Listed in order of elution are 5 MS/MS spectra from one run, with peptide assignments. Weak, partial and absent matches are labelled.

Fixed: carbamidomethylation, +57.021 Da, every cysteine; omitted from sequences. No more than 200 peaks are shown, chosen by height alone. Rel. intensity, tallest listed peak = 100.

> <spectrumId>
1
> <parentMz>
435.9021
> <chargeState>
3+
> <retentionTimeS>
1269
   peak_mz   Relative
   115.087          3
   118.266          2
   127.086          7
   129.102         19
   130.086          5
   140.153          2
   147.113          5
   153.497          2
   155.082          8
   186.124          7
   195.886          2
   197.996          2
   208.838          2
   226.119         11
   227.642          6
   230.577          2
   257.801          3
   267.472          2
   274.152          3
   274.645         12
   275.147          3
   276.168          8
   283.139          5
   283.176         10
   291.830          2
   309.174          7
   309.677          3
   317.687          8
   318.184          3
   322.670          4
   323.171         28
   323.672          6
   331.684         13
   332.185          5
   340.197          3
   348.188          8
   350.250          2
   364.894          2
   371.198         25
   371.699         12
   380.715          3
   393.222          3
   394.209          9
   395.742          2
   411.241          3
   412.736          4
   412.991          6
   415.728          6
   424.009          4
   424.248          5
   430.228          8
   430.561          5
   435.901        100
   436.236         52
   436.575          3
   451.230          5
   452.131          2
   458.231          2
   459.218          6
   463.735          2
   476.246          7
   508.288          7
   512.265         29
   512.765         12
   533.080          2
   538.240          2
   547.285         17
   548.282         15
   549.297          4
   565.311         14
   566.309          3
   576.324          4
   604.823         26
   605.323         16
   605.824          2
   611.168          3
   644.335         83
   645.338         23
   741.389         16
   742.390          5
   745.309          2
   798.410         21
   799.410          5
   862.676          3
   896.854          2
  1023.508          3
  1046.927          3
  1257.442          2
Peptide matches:
1. PGKPQGPPAQGGSK (very strong, 99%)
Calculated monoisotopic mass: 1304.6837 Da
Residues the ladder does not order: G11-S13
Identified fragments:
147.113  y1
348.188  y4
476.246  y5
547.285  y6
644.335  y7
322.670  y7++
741.389  y8
371.198  y8++
798.410  y9
463.735  y10++
512.265  y11++
604.823  y13++
155.082  b2
283.176  b3
508.288  b5
565.311  b6
331.684  b7++
415.728  b9++
129.102  y1-H2O
130.086  y1-NH3
458.231  y5-H2O
459.218  y5-NH3
274.152  b6-H2O++
274.645  b6-NH3++
323.171  b7-NH3++
127.086  a2
430.228  prec-NH3+++
435.901  prec+++
186.124  internal GK
226.119  internal PQ
283.139  internal PQG
394.209  internal PPAQ
451.230  internal PPAQG
548.282  internal PQGPPA
275.147  b6-NH3++ 13C
323.672  b7-NH3++ 13C
332.185  b7++ 13C
371.699  y8++ 13C
430.561  prec-NH3+++ 13C
436.236  prec+++ 13C
512.765  y11++ 13C
566.309  b6 13C
605.323  y13++ 13C
605.824  y13++ 13C2
645.338  y7 13C
742.390  y8 13C
799.410  y9 13C

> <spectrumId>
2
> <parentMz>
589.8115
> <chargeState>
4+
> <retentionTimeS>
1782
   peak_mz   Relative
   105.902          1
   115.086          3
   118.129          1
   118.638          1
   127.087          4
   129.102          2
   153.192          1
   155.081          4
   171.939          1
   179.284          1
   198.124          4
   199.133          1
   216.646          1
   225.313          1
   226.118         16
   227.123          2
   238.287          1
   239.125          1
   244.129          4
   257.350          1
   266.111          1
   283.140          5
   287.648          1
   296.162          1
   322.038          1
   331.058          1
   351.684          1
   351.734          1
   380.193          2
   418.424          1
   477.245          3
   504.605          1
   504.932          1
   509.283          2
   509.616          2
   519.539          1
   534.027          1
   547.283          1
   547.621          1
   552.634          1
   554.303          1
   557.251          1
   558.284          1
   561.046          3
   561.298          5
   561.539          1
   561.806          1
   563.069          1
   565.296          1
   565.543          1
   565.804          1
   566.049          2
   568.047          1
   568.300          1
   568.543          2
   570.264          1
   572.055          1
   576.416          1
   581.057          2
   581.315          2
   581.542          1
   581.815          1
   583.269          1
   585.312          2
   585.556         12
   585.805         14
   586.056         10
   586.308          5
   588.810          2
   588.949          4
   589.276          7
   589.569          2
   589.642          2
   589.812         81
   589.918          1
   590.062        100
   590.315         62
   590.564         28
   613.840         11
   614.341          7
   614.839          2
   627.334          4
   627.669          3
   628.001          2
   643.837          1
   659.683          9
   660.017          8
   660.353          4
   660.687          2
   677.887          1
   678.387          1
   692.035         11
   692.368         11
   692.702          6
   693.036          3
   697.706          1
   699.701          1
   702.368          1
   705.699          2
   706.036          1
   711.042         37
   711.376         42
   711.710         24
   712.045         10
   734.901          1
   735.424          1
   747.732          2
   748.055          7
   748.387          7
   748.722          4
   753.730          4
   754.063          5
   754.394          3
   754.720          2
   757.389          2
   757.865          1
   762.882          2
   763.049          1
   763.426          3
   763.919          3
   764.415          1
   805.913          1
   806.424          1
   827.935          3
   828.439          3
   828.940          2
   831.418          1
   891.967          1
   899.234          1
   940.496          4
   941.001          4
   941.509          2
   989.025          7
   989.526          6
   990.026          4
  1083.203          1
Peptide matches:
1. PQGPPPQEGNKPQRPPPPGRPQ (very strong, 99%)
Calculated monoisotopic mass: 2355.2196 Da
Residues the ladder does not order: G9-N10, P12-P17, P18-R20, P21-Q22
Identified fragments:
244.129  y2
554.303  y5
613.840  y11++
677.887  y12++
763.426  y14++
509.283  y14+++
827.935  y15++
891.967  y16++
940.496  y17++
627.334  y17+++
989.025  y18++
659.683  y18+++
692.035  y19+++
711.042  y20+++
753.730  y21+++
226.118  b2
283.140  b3
380.193  b4
477.245  b5
266.111  b3-NH3
198.124  a2
585.312  prec-H2O++++
585.556  prec-NH3++++
589.812  prec++++
127.087  internal GP-CO
155.081  internal GP
227.123  b2 13C
509.616  y14+++ 13C
585.805  prec-NH3++++ 13C
586.056  prec-NH3++++ 13C2
586.308  prec-NH3++++ 13C3
590.062  prec++++ 13C
590.315  prec++++ 13C2
590.564  prec++++ 13C3
614.341  y11++ 13C
614.839  y11++ 13C2
627.669  y17+++ 13C
628.001  y17+++ 13C2
660.017  y18+++ 13C
660.353  y18+++ 13C2
660.687  y18+++ 13C3
678.387  y12++ 13C
692.368  y19+++ 13C
692.702  y19+++ 13C2
693.036  y19+++ 13C3
711.376  y20+++ 13C
711.710  y20+++ 13C2
712.045  y20+++ 13C3
754.063  y21+++ 13C
754.394  y21+++ 13C2
828.439  y15++ 13C
828.940  y15++ 13C2
941.001  y17++ 13C
941.509  y17++ 13C2
989.526  y18++ 13C
990.026  y18++ 13C2

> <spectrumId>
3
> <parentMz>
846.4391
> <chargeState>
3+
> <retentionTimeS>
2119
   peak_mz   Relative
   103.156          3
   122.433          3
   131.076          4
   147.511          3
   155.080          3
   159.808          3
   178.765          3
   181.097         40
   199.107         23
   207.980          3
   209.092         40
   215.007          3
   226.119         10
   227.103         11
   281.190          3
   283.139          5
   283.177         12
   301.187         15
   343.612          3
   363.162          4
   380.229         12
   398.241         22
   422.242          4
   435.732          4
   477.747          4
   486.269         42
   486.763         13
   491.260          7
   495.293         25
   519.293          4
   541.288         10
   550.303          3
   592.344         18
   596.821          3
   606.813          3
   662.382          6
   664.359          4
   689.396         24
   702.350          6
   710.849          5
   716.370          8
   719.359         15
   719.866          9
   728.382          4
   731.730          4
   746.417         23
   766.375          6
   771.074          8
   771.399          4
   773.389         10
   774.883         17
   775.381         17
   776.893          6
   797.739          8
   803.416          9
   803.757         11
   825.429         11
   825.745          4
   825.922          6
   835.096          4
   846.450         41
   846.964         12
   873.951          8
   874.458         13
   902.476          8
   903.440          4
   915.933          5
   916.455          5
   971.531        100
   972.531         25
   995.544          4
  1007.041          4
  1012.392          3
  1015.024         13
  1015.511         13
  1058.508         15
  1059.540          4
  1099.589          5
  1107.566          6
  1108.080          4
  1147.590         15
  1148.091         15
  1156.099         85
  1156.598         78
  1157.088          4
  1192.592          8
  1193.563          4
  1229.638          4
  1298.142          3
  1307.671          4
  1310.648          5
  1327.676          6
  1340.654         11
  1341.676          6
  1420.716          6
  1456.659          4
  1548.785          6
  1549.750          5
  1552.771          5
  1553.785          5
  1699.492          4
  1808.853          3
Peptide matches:
1. (ac)-SPPGKPQGPPPQGGNQPQGPPPPPGK (strong, 90%)
Calculated monoisotopic mass: 2536.2823 Da
Residues the ladder does not order: G4-K5, P6-G8, G13-N15, P17-Q18, P24-K26
Identified fragments:
301.187  y3
398.241  y4
495.293  y5
592.344  y6
689.396  y7
746.417  y8
971.531  y10
486.269  y10++
1099.589  y11
550.303  y11++
1327.676  y14
728.382  y15++
1552.771  y16
776.893  y16++
825.429  y17++
873.951  y18++
1015.024  y21++
1107.566  y23++
1156.099  y24++
771.074  y24+++
803.416  y25+++
227.103  b2
283.177  y3-H2O
380.229  y4-H2O
1310.648  y14-NH3
1147.590  y24-NH3++
209.092  b2-H2O
363.162  b4-H2O
491.260  b5-H2O
716.370  b7-H2O
773.389  b8-H2O
435.732  b9-H2O++
1420.716  b15-H2O
710.849  b15-H2O++
1549.750  b16-NH3
774.883  b16-H2O++
915.933  b19-H2O++
916.455  b19-NH3++
199.107  a2
155.080  internal PG
226.119  internal PQ
283.139  internal PQG
775.381  b16-H2O++ 13C
803.757  y25+++ 13C
874.458  y18++ 13C
972.531  y10 13C
1148.091  y24-NH3++ 13C
1156.598  y24++ 13C
1553.785  y16 13C

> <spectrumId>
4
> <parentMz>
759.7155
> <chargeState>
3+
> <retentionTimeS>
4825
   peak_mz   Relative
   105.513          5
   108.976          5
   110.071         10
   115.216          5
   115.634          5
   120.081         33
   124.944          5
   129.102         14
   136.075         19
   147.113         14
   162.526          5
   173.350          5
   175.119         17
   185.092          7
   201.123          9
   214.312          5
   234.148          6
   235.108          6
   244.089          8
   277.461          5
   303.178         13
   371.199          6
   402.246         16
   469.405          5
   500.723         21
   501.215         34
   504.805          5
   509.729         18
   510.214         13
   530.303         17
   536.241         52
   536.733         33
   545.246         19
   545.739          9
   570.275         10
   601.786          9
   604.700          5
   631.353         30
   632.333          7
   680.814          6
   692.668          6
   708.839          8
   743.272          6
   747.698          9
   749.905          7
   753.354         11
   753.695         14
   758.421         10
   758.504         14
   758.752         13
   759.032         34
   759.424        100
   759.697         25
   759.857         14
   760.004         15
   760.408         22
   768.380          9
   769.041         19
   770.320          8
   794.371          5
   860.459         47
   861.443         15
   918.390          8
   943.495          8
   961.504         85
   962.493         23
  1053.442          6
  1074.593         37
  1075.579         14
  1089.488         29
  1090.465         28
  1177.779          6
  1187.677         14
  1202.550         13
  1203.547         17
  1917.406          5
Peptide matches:
1. N(deam)EDKDPAFTALLTTQTQVQR (moderate, 80%)
2. NEDKDPAFTALLTTQTQVQR isolated at M+1 (very weak, 20%)
A deamidated peptide is hard to tell from a heavier isotope of the unmodified one.
Identified fragments (best match):
175.119  y1
303.178  y2
402.246  y3
530.303  y4
631.353  y5
860.459  y7
961.504  y8
1074.593  y9
1187.677  y10
918.390  b8
510.214  b9++
1090.465  b10
545.739  b10++
1203.547  b11
371.199  y6-H2O++
943.495  y8-H2O
501.215  b9-H2O++
536.733  b10-H2O++
120.081  immonium F

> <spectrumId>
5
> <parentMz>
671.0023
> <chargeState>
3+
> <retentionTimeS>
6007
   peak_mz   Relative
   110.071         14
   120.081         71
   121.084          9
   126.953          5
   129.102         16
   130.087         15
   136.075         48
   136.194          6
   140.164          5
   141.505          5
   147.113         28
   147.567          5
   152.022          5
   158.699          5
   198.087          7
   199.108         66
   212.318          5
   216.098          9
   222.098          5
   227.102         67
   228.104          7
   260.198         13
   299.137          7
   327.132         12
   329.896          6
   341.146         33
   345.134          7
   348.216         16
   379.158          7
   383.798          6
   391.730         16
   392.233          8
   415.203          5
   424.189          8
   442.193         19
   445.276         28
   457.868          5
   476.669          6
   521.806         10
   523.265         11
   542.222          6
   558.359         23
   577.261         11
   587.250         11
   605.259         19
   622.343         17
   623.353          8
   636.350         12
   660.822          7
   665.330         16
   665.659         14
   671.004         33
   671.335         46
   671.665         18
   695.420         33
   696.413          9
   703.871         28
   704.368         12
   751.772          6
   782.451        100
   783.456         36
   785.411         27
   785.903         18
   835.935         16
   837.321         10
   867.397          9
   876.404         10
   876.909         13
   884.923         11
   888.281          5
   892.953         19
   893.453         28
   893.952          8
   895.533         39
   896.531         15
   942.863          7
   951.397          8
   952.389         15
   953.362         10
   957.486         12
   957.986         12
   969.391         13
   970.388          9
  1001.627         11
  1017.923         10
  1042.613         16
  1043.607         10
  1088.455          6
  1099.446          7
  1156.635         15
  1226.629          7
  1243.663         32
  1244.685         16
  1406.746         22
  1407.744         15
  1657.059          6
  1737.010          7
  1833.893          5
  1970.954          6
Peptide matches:
1. PENTYYSNFISHLANIK (very strong, 99%)
Calculated monoisotopic mass: 2009.9847 Da
Residues the ladder does not order: A14-N15
Identified fragments:
147.113  y1
260.198  y2
445.276  y4
558.359  y5
695.420  y6
348.216  y6++
782.451  y7
391.730  y7++
895.533  y8
1042.613  y9
521.806  y9++
1156.635  y10
1243.663  y11
622.343  y11++
1406.746  y12
703.871  y12++
785.411  y13++
835.935  y14++
892.953  y15++
957.486  y16++
227.102  b2
341.146  b3
442.193  b4
605.259  b5
969.391  b8
876.404  b15++
129.102  y1-H2O
130.087  y1-NH3
424.189  b4-H2O
587.250  b5-H2O
951.397  b8-H2O
1099.446  b9-NH3
867.397  b15-H2O++
199.108  a2
577.261  a5
665.330  prec-NH3+++
671.004  prec+++
198.087  internal NT-H2O
216.098  internal NT
299.137  internal YY-CO
327.132  internal YY
379.158  internal NTY
542.222  internal NTYY
110.071  immonium H
120.081  immonium F
136.075  immonium Y
121.084  immonium F 13C
228.104  b2 13C
392.233  y7++ 13C
665.659  prec-NH3+++ 13C
671.335  prec+++ 13C
671.665  prec+++ 13C2
704.368  y12++ 13C
783.456  y7 13C
876.909  b15++ 13C
893.453  y15++ 13C
893.952  y15++ 13C2
896.531  y8 13C
957.986  y16++ 13C
970.388  b8 13C
1043.607  y9 13C
1407.744  y12 13C

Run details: In terms of species, the sample is from Homo sapiens. For these spectra the fragmentation method was HCD.